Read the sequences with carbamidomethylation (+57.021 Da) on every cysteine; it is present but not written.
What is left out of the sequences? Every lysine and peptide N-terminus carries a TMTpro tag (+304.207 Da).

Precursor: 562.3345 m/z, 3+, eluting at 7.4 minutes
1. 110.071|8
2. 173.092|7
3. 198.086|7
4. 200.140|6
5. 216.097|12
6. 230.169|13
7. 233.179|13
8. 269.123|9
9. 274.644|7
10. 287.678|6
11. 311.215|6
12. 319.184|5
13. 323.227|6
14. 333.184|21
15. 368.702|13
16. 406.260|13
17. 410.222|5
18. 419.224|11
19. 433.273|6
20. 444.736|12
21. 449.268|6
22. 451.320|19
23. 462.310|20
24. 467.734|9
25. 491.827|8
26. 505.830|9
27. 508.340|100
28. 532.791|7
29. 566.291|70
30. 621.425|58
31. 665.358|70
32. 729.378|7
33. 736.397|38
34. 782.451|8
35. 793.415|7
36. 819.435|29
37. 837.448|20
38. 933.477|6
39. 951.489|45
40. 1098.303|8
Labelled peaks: 173.09 [int. AT], 198.09 [int. TN-H2O], 216.10 [int. TN], 311.22 [y3²⁺], 406.26 [b1], 451.32 [y1], 508.34 [y2], 566.29 [b2], 621.43 [y3], 665.36 [b3], 736.40 [b4], 819.44 [b5-H2O], 837.45 [b5], 933.48 [b6-H2O], 951.49 [b6]
Possible peptides:
1. TCVATNILGK [0.99]
Elemental formula: C61[13C]14H131N15[15N]4O21S
Calculated monoisotopic mass: 1683.9839 Da
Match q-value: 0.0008
Organism: Homo sapiens
Peptide ends: one end was not made by the enzyme
Residues whose order the peaks leave open: none

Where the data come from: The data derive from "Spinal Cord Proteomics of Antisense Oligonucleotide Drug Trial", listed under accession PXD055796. Sample species: Homo sapiens. The sample: run type: fraction series; material: spinal cord tissue; extract: high-pH reversed-phase peptide fraction; fraction: 23. Digested with trypsin. Precursors were fragmented using HCD; instrument: Orbitrap Astral.